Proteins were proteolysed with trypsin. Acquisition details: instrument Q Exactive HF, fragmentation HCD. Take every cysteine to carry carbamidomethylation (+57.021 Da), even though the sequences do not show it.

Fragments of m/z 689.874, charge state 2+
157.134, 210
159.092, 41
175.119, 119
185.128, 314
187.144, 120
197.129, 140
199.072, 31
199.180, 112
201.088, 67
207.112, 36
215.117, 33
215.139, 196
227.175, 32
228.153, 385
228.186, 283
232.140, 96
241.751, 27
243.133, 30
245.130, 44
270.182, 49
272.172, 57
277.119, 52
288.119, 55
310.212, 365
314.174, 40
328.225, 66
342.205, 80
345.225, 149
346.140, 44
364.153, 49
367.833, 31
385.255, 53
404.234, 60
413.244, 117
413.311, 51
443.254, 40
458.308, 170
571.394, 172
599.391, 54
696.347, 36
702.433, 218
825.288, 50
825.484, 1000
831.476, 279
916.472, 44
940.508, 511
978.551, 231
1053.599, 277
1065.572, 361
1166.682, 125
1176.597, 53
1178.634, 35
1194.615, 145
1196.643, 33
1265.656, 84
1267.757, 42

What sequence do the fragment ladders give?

For precursor m/z 689.874 and charge 2+: neutral mass 1377.733 Da.

y ladder (C-terminus first), start = water + proton (19.018):
y1 175.119: +156.101 = R
y2 232.140: +57.021 = G
y3 345.225: +113.085 = L/I
y4 458.308: +113.083 = L/I
y5 571.394: +113.086 = L/I
y6 702.433: +131.039 = M
y7 831.476: +129.043 = E
y8 978.551: +147.075 = F
y9 1065.572: +87.021 = S
y10 1194.615: +129.043 = E
y11 1265.656: +71.041 = A
What remains between the final y ion and the whole peptide (MH+)? 113.08 = L/I

b series, N-terminal end first, starting from the mass of a proton (1.007):
b2 185.128: +184.121 = a gap that fits A + L/I (order open)
b3 314.174: +129.046 = E

The peptide that matches is LAESFEMLILGR, with a calculated mass of 1377.733 Da. Note that the steps do not separate L from I.

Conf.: high, 99%
Peak annotations: 157.134 = a2, 175.119 = y1, 185.128 = b2, 215.117 = y2-NH3, 232.140 = y2, 288.119 = int(AES), 314.174 = b3, 345.225 = y3, 346.140 = int(ESF-H2O), 364.153 = int(ESF), 458.308 = y4, 571.394 = y5, 702.433 = y6, 831.476 = y7, 978.551 = y8, 1065.572 = y9, 1176.597 = y10-H2O, 1194.615 = y10, 1265.656 = y11